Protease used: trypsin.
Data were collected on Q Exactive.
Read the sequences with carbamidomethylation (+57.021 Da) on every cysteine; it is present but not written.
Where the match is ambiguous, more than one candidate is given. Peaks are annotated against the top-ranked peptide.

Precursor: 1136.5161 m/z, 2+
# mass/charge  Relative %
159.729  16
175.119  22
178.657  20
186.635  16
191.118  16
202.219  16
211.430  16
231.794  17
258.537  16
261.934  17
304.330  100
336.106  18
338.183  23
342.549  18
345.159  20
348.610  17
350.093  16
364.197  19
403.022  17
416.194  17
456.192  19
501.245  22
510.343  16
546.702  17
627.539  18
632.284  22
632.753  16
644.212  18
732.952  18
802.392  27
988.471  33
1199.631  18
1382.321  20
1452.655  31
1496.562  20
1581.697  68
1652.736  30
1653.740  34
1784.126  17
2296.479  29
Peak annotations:
1581.697 → y(12)+
1653.740 → y(13)+ M+1
988.471 → y(7)+
1452.655 → y(11)+
1652.736 → y(13)+
802.392 → y(6)+
338.183 → y(2)+
501.245 → y(3)+
632.284 → y(4)+
175.119 → y(1)+
345.159 → int. CLA
191.118 → a(2)+
Suggested sequence: AFQCLAEESTFWGLMYYR (99%)
Modified residues: only the fixed ones; Formula: C105H146N24O29S2; Intensity explained: 37%; Bond coverage: 9 of 17; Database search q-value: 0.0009